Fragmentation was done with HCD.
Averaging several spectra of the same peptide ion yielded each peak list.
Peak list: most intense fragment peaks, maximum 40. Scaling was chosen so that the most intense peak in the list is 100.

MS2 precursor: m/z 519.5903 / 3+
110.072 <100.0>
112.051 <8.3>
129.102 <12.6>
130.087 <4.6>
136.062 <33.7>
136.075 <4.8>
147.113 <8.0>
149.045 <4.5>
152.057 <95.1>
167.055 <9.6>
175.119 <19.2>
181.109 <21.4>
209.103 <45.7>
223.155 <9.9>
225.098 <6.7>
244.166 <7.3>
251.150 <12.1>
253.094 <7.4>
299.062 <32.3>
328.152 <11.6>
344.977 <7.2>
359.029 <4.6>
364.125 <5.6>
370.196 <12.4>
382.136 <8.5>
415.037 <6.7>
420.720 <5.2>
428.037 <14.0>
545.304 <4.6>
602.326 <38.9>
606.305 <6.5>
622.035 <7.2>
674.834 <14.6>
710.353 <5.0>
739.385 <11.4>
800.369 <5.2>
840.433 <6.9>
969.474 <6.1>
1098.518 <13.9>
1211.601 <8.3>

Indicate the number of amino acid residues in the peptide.
A total of 13 residues.

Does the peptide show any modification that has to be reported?
Nope.

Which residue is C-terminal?
Arginine (R)

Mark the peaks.
175.119 y1 +R, 545.304 y4 +QIE, 602.326 y5 +G, 739.385 y6 +H, 370.196 y6(2+), 840.433 y7 +T, 420.720 y7(2+), 969.474 y8 +E, 1098.518 y9 +E, 1211.601 y10 +L, 606.305 y10(2+), 674.834 y11(2+) +H, 710.353 y12(2+) +A, 209.103 b2 +HA, 328.152 b3-H2O, 800.369 b7-H2O, 181.109 a2, 223.155 HL-CO internal, 251.150 HL internal, 110.072 imm. H

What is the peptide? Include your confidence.
1. HAHLEETHGQIER [99%]

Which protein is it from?
Protein YciF (yciF, P21362), residues 45 to 57.

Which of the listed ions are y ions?
y1, y4, y5, y6, y7, y8, y9, y10, y11 and y12.

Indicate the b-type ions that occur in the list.
b2.